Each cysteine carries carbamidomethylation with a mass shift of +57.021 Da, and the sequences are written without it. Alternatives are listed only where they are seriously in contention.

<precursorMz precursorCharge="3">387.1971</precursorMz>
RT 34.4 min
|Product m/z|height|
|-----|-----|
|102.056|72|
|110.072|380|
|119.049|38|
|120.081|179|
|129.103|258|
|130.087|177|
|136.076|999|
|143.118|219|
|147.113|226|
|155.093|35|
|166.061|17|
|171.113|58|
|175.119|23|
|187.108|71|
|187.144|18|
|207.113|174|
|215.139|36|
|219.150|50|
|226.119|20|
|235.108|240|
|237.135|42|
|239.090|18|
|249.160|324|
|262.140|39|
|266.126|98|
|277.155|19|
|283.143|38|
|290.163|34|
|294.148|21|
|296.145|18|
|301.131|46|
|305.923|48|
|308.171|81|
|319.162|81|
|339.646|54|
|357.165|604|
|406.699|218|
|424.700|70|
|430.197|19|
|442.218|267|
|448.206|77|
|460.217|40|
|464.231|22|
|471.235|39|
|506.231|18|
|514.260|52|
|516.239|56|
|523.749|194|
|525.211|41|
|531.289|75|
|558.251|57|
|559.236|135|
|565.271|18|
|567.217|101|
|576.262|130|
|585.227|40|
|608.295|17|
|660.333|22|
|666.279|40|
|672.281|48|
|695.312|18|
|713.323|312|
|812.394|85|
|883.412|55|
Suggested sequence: LYAVHQEGN[Deamidated]K (prob. 0.99)
Modifications: deamidation on N9
Explained intensity: 79%
Cleavages seen: 9 of 9
Protein match: T-complex protein 1 subunit theta (CCT8, P50990)
Observed mass: 1158.569 Da
Annotated peaks: 147.11 y1+ +K, 262.14 y2+ +N[Deamidated], 319.16 y3+ +G, 448.21 y4+ +E, 576.26 y5+ +Q, 713.32 y6+ +H, 357.17 y6++, 812.39 y7+ +V, 406.70 y7++, 442.22 y8++ +A, 523.75 y9++ +Y, 277.16 b2+ +LY, 129.10 y1-H2O+, 130.09 y1-NH3+, 430.20 y4-H2O+, 558.25 y5-H2O+, 559.24 y5-NH3+, 695.31 y6-H2O+, 249.16 a2+, 143.12 internal AV-CO, 171.11 internal AV, 207.11 internal YA-CO, 235.11 internal YA, 237.14 internal VH, 266.13 internal HQ, 308.17 internal AVH, 471.24 internal YAVH, 102.06 E immonium, 110.07 H immonium, 136.08 Y immonium

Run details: Source organism: Homo sapiens. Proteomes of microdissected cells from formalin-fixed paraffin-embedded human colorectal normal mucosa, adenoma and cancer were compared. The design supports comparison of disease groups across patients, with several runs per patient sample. Conditions of this sample: material: colorectal tissue, microdissected cells (FFPE); clinical group: adenoma. The proteins underwent trypsin digestion. Dissociation method: HCD.